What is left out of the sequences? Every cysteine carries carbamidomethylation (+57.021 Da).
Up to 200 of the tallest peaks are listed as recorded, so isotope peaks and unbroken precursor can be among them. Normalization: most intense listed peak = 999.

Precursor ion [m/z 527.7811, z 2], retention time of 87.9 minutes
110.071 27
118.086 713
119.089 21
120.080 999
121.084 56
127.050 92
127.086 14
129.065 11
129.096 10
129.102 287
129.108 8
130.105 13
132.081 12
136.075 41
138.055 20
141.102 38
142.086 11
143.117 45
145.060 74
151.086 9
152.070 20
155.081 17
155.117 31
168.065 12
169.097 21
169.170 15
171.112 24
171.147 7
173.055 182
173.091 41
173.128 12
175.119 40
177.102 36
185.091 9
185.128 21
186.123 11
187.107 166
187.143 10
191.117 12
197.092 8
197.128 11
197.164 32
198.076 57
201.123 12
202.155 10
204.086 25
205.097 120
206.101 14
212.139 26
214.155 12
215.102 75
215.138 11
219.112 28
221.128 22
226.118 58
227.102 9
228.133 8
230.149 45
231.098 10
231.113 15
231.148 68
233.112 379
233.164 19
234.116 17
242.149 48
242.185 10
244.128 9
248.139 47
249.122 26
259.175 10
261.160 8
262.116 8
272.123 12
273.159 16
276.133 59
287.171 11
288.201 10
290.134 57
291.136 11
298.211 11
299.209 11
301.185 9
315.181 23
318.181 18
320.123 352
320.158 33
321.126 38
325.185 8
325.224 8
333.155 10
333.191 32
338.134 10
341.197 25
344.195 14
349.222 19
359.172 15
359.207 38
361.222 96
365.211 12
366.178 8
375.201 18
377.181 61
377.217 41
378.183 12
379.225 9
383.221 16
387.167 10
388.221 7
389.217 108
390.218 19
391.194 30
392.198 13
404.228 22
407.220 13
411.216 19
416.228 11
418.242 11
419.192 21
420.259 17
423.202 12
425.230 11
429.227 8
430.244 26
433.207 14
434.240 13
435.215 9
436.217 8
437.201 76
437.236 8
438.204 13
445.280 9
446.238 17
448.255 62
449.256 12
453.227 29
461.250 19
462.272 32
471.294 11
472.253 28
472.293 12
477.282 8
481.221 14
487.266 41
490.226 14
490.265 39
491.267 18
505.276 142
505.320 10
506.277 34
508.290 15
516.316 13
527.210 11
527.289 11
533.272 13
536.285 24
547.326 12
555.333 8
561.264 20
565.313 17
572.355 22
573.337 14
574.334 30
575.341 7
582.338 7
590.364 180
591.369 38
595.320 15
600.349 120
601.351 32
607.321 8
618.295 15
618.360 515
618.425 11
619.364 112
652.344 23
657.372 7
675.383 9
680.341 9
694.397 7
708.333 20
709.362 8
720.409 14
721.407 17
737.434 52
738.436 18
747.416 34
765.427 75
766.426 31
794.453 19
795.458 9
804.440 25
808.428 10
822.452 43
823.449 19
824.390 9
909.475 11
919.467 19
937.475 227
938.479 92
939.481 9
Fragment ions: 120.080 -> imm(F), 118.086 -> y1+, 618.360 -> b6+, 233.112 -> y2+, 320.123 -> internal FGD, 937.475 -> b9+, 173.055 -> internal GD, 590.364 -> a6+, 505.276 -> b5+, 600.349 -> b6-H2O+, 205.097 -> internal FG, 619.364 -> b6+ 13C, 389.217 -> internal FAGI, 938.479 -> b9+ 13C, 437.201 -> y4+, 215.102 -> y2-H2O+, 765.427 -> b7+, 145.060 -> internal GD-CO, 448.255 -> b4+, 377.181 -> internal TFAG, 276.133 -> internal FAG, 290.134 -> y3+, 121.084 -> imm(F) 13C, 737.434 -> a7+, 242.149 -> internal AGI, 143.117 -> internal GI-CO, 230.149 -> b2+, 822.452 -> b8+, 377.217 -> b3+, 487.266 -> b5-H2O+, 591.369 -> a6+ 13C, 321.126 -> internal FGD 13C, 359.207 -> b3-H2O+, 177.102 -> internal FG-CO, 506.277 -> b5+ 13C, 747.416 -> b7-H2O+, 320.158 -> internal TFA, 601.351 -> b6-H2O+ 13C, 766.426 -> b7+ 13C, 219.112 -> internal FA, 212.139 -> b2-H2O+, 249.122 -> internal TF, 430.244 -> b4-H2O+, 804.440 -> b8-H2O+, 171.112 -> internal GI, 221.128 -> internal TF-CO, 119.089 -> y1+ 13C, 419.192 -> y4-H2O+, 794.453 -> a8+, 919.467 -> b9-H2O+, 823.449 -> b8+ 13C, 390.218 -> internal FAGI 13C, 349.222 -> a3+, 233.164 -> internal IF-CO, 318.181 -> internal GIF, 738.436 -> a7+ 13C, 375.201 -> internal GIFG, 420.259 -> a4+, 234.116 -> y2+ 13C, 383.221 -> b7++, 231.113 -> internal TF-H2O, 206.101 -> internal FG 13C, 433.207 -> internal IFGD, 438.204 -> y4+ 13C, 449.256 -> b4+ 13C, 191.117 -> internal FA-CO, 272.123 -> y3-H2O+, 378.183 -> internal TFAG 13C, 909.475 -> a9+, 291.136 -> y3+ 13C, 129.065 -> internal AG, 202.155 -> a2+, 795.458 -> a8+ 13C, 939.481 -> b9+ 13C2, 261.160 -> internal IF, 477.282 -> a5+
Call: KTFAGIFGDV
Probability: 99%
Modifications: none
Calculated monoisotopic mass: 1053.5495 Da
Precursor error: -1.8 ppm
Share of listed intensity explained: 70%
Cleavages seen: 8 of 9
Order taken from the database: K1-T2

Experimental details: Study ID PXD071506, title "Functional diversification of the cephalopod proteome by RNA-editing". Species in the dataset: Homo sapiens and Doryteuthis pealeii. Enzymatic digestion was performed using trypsin. The spectra come from Orbitrap Exploris 480, and fragmentation was by HCD.